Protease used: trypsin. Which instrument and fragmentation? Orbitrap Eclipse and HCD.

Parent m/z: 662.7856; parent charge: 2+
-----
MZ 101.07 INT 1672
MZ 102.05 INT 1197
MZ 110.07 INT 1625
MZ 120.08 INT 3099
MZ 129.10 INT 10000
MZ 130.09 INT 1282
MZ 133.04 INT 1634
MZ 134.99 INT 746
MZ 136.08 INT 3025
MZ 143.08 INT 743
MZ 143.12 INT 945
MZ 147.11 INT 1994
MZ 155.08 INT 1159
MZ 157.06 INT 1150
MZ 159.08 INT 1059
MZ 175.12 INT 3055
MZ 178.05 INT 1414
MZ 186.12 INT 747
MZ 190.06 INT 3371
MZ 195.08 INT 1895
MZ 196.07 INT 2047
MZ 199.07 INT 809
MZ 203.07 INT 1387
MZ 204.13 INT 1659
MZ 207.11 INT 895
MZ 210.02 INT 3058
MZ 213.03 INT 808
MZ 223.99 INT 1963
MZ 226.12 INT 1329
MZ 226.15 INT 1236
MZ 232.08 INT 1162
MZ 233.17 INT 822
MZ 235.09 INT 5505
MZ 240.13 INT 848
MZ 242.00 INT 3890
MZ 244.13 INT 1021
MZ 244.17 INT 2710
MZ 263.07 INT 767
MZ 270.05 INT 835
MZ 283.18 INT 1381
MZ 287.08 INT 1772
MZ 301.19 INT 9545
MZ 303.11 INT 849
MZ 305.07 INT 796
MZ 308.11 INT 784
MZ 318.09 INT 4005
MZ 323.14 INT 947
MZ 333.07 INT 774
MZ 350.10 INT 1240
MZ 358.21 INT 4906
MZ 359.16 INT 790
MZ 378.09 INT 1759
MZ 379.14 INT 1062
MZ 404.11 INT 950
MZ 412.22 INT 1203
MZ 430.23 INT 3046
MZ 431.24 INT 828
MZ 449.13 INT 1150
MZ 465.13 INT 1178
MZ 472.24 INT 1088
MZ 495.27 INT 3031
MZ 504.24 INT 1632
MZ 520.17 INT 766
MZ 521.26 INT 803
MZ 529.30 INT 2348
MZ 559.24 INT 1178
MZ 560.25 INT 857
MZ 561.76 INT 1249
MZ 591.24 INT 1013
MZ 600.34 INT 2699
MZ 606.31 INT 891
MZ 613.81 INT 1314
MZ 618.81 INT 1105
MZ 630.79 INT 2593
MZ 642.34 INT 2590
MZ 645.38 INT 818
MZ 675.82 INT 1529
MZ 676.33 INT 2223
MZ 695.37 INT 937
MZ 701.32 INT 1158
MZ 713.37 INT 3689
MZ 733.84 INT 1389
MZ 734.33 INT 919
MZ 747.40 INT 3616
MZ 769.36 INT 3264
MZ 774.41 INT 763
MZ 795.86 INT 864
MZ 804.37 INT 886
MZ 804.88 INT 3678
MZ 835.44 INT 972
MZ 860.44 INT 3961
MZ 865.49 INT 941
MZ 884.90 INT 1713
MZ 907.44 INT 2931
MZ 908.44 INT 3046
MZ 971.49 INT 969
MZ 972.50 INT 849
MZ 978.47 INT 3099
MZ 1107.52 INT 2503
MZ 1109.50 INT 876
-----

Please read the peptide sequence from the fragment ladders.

Precursor: m/z 662.7856; charge: 2+; neutral mass: 1323.557 Da.

y series, read from the C-terminus, beginning at water plus a proton (19.018):
y1 147.11: +128.09 = K
y2 204.13: +57.02 = G
y3 301.19: +97.06 = P
y4 358.21: +57.02 = G
y5 495.27: +137.06 = H
y6 642.34: +147.07 = F
y7 713.37: +71.03 = A
y8 860.44: +147.07 = F
Remaining mass between the last y ion and MH+: 464.12 = a gap (residues unknown)

b fragments, read from the N-terminus, starting with one proton (1.007):
b2 203.07: +202.06 = a gap consistent with A + M, or D + S
b3 318.09: +115.02 = D

From b 318.09, y 860.44 and the neutral mass: 147.04 = M(+15.99)

Result: [202.06]DM(+15.99)FAFHGPGK, incomplete where a mass is shown.

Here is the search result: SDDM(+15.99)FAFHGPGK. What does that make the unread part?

202.06: SD, 202.059 by calculation
Total: 1323.555 Da calculated, 1323.557 Da from the precursor.

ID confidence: 99%
Interpreted peaks: 110.07 imm. H, 120.08 imm. F, 129.10 y1-H2O, 130.09 y1-NH3, 147.11 y1, 186.12 y2-H2O, 203.07 b2, 204.13 y2, 283.18 y3-H2O, 301.19 y3, 318.09 b3, 358.21 y4, 378.09 int(DDM(+15.99)), 472.24 y9-CH4SO++, 495.27 y5, 504.24 y9++, 561.76 y10++, 630.79 precursor-CH4SO++, 642.34 y6, 713.37 y7, 860.44 y8